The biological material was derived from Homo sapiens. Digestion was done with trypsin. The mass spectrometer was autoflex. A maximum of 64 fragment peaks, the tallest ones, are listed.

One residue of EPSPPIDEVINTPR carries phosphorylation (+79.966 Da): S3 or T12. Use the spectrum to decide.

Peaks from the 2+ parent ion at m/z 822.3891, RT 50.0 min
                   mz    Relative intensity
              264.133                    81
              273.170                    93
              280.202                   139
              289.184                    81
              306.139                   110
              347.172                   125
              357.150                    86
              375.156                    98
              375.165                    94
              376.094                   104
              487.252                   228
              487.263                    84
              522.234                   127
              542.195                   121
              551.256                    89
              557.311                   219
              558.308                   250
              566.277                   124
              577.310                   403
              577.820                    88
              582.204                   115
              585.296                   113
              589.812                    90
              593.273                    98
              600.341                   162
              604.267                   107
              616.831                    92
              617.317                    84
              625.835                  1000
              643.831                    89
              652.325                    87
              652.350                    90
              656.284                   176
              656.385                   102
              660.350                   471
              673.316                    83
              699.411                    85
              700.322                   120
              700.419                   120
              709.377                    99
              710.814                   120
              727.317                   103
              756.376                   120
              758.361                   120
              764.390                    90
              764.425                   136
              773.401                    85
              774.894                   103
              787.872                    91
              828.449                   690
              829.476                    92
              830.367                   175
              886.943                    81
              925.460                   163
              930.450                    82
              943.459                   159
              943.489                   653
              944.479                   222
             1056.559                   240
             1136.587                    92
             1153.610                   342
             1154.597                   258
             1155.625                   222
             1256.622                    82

What is seen for y10 2+ at 577.310, y11 2+ at 625.835 and y7 at 828.449 fits S3 and does not fit T12. Assigned site S3: EPS[Phospho]PPIDEVINTPR.

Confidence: 99%
Annotated peaks:
| m/z | ion |
|---|---|
| 625.835 | y11 2+ |
| 828.449 | y7 |
| 660.350 | y12-H3PO4 2+ |
| 577.310 | y10 2+ |
| 1153.610 | y10 |
| 1056.559 | y9 |
| 925.460 | y8-H2O |
| 600.341 | y5 |
| 700.322 | y12-H2O 2+ |
| 616.831 | y11-H2O 2+ |
| 1136.587 | y10-NH3 |
| 699.411 | y6 |
| 487.263 | y4 |
| 617.317 | y11-NH3 2+ |